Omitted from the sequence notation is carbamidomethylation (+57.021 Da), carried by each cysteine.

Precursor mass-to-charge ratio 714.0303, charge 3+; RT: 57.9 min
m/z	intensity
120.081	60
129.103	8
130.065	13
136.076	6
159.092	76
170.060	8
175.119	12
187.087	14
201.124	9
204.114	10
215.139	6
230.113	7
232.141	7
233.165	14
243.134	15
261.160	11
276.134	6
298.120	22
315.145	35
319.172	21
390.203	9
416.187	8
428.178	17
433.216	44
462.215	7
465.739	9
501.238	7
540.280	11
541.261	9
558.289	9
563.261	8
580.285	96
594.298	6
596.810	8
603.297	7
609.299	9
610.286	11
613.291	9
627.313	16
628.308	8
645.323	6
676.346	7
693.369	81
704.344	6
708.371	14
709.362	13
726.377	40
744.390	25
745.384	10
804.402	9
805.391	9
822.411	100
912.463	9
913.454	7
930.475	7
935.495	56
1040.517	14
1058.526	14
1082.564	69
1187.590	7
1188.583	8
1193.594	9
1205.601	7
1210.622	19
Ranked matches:
1. QTTGGLSVWQFLELFNSGR - 99%
PTMs: none | Formula: C97H146N26O29 | Monoisotopic mass: 2139.0749 Da | Mass error: -2.7 ppm | Protein match: Differentially expressed in FDCP 6 homolog (DEF6, Q9H4E7) | Location: 174-192 | Taxon: Homo sapiens | Order not fixed by the main ion series: Q1-T2, T3-L6
Annotation:
  120.081 immonium F
  159.092 immonium W
  175.119 y1
  201.124 internal-LS
  215.139 internal-LE-CO
  230.113 b2
  232.141 y2
  233.165 internal-FL-CO
  243.134 internal-LE
  261.160 internal-FL
  276.134 internal-QF
  315.145 internal-WQ
  319.172 y3
  390.203 internal-FLE
  416.187 y4-NH3
  428.178 b5-NH3
  433.216 y4
  462.215 internal-WQF
  540.280 b6-H2O
  541.261 b6-NH3
  558.289 b6
  563.261 y5-NH3
  580.285 y5
  596.810 y10-H2O++
  627.313 b7-H2O
  645.323 b7
  676.346 y6-NH3
  693.369 y6
  726.377 b8-H2O
  744.390 b8
  804.402 y7-H2O
  805.391 y7-NH3
  822.411 y7
  912.463 b9-H2O
  930.475 b9
  935.495 y8
  1040.517 b10-H2O
  1058.526 b10
  1082.564 y9
  1187.590 b11-H2O
  1193.594 y10-NH3
  1205.601 b11
  1210.622 y10

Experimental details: Organism(s): Homo sapiens. Method used for fragmentation: HCD.